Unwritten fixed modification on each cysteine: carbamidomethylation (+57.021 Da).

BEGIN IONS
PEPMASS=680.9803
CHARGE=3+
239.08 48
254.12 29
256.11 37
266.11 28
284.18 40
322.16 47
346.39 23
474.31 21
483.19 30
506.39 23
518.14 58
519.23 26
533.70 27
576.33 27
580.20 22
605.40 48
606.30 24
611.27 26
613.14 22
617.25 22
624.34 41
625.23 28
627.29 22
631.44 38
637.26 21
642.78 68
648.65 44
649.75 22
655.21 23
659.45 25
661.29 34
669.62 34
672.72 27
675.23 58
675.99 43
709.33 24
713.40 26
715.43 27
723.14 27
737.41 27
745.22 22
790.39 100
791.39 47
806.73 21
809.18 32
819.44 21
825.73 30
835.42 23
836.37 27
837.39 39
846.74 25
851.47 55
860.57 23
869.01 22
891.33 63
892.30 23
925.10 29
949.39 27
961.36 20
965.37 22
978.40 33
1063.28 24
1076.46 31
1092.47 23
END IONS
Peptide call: VRPSS(ph)DLNNSTGQSPHHK
Posterior probability: 60%
Lower-ranked matches: VRPS(ph)SDLNNSTGQSPHHK, probability 40%
Positional isomers that this scan does not fully resolve.
Taxon: Homo sapiens
Measured neutral mass: 2039.919 Da
What each peak is (first sequence): 256.11 is b2, 266.11 is y2-H2O, 284.18 is y2, 483.19 is b9-H3PO4(2+), 518.14 is y4, 519.23 is y4 13C, 605.40 is y5, 606.30 is y5 13C, 617.25 is b11-H2O(2+), 624.34 is b6-H3PO4, 648.65 is precursor-H3PO4(3+), 655.21 is b12(2+), 669.62 is b13-H3PO4(2+), 675.23 is precursor-H2O(3+), 713.40 is b14-H3PO4(2+), 737.41 is b7-H3PO4, 790.39 is y7, 791.39 is y7 13C, 835.42 is b7, 851.47 is b8-H3PO4, 891.33 is y8, 892.30 is y8 13C, 949.39 is b8, 965.37 is b9-H3PO4, 978.40 is y9, 1063.28 is b9, 1092.47 is y10

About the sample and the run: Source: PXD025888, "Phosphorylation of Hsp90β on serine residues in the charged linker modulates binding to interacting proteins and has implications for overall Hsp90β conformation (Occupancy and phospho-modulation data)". Material from Homo sapiens was analysed. Acquired on Orbitrap Fusion. Fragments were measured at unit resolution, so match them within 0.5 m/z.